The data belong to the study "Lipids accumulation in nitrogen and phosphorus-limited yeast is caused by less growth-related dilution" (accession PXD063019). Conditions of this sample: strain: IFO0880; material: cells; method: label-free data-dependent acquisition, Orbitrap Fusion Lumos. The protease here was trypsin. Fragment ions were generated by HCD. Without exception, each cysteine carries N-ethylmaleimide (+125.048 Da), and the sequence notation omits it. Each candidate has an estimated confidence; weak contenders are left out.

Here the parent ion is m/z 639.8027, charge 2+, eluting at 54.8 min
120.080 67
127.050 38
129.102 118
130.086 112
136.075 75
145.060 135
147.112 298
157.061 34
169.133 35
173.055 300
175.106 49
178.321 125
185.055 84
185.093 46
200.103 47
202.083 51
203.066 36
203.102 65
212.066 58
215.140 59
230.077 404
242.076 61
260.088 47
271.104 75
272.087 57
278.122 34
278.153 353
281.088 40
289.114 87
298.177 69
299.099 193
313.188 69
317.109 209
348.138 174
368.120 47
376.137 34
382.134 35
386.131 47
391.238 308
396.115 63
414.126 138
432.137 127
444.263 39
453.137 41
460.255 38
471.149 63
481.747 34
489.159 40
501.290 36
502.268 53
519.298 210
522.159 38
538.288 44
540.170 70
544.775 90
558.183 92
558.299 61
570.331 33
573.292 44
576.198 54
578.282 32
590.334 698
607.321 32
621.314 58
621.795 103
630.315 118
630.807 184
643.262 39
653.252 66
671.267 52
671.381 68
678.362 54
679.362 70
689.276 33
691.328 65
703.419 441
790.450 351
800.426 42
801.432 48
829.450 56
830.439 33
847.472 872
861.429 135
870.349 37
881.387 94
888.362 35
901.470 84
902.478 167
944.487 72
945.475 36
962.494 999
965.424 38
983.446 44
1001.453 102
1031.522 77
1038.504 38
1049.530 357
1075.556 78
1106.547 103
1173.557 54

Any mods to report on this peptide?
Yes, this peptide has deamidation on N1.

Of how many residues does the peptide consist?
Peptide length = 13 residues.

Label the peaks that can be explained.
y1 at 147.112, y2 at 278.153, y3 at 391.238, y4 at 519.298, y5 at 590.334, y6 at 703.419, y7 at 790.450, y8 at 847.472, y9 at 962.494, y9²⁺ at 481.747, y10 at 1049.530, y11 at 1106.547, b2 at 173.055, b3 at 230.077, b4 at 317.109, b5 at 432.137, b6 at 489.159, b7 at 576.198, b8 at 689.276, b10 at 888.362, b11 at 1001.453, y1-H2O at 129.102, y1-NH3 at 130.086, y4-NH3 at 502.268, y8-H2O at 829.450, y8-NH3 at 830.439, y9-H2O at 944.487, y9-NH3 at 945.475, y10-H2O at 1031.522, y11-H2O²⁺ at 544.775, y12-H2O²⁺ at 573.292, b3-H2O at 212.066, b4-H2O at 299.099, b5-H2O at 414.126, b6-H2O at 471.149, b7-H2O at 558.183, b8-H2O at 671.267, b10-H2O at 870.349, b11-H2O at 983.446, a2 at 145.060, a3 at 202.083, a4 at 289.114, prec-H2O²⁺ at 630.807, int SD-H2O at 185.055, int AQ at 200.103, int SD at 203.066, int GSD-H2O at 242.076, int GSD at 260.088, int IAQ at 313.188

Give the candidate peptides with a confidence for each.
{"N[Deamidated]GGSDGSIAQLMK": "99%"}

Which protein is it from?
RNA helicase (FGENESH: predicted gene_2.18, A0A0K3C806, Rhodotorula toruloides), residues 705 to 717.

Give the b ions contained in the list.
b2, b3, b4, b5, b6, b7, b8, b10 and b11.

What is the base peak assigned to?
m/z 962.494 is y9: the last 9 residues (DGSIAQLMK), charge 1+.